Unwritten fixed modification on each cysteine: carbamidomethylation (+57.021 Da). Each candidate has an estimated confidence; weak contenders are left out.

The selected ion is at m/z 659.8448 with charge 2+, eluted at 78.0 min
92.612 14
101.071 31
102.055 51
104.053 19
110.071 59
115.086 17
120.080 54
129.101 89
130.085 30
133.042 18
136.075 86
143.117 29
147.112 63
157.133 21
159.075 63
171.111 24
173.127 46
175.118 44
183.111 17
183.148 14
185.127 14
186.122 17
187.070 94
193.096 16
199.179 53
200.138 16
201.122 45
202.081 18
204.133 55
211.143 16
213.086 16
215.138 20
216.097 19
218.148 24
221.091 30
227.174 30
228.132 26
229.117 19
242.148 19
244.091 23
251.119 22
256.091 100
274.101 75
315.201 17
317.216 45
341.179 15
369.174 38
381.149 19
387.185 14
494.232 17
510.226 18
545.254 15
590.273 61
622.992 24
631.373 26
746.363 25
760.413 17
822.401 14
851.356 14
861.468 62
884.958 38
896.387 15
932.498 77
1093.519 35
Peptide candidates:
#1 DASLATESNILGK (confidence 0.99)
Modifications: none
Elemental formula: C55H95N15O22
Calculated mass: 1317.6776 Da
Mass error: -1.9 ppm
Protein match: Eukaryotic translation initiation factor 4E family member 3 (EIF4E3, A0A671XNK0)
Taxon: Sparus aurata
Assignments:
92.612 14 unassigned
101.071 31 unassigned
102.055 51 imm E
104.053 19 unassigned
110.071 59 unassigned
115.086 17 unassigned
120.080 54 unassigned
129.101 89 y1-18
130.085 30 y1-17
133.042 18 unassigned
136.075 86 unassigned
143.117 29 unassigned
147.112 63 y1
157.133 21 unassigned
159.075 63 a2
171.111 24 unassigned
173.127 46 unassigned
175.118 44 unassigned
183.111 17 unassigned
183.148 14 unassigned
185.127 14 unassigned
186.122 17 y2-18
187.070 94 b2
193.096 16 unassigned
199.179 53 unassigned
200.138 16 unassigned
201.122 45 unassigned
202.081 18 unassigned
204.133 55 y2
211.143 16 unassigned
213.086 16 unassigned
215.138 20 unassigned
216.097 19 unassigned
218.148 24 unassigned
221.091 30 unassigned
227.174 30 unassigned
228.132 26 unassigned
229.117 19 unassigned
242.148 19 unassigned
244.091 23 unassigned
251.119 22 unassigned
256.091 100 b3-18
274.101 75 b3
315.201 17 unassigned
317.216 45 y3
341.179 15 unassigned
369.174 38 b4-18
381.149 19 unassigned
387.185 14 b4
494.232 17 unassigned
510.226 18 unassigned
545.254 15 unassigned
590.273 61 unassigned
622.992 24 unassigned
631.373 26 y6
746.363 25 unassigned
760.413 17 y7
822.401 14 unassigned
851.356 14 unassigned
861.468 62 y8
884.958 38 unassigned
896.387 15 unassigned
932.498 77 y9
1093.519 35 unassigned

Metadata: Taxonomy: Sparus aurata. Experimental condition: material: skin mucus; treatment: repeated net-handling. Protease for the digest: trypsin. Tandem mass spectra were obtained on Q Exactive.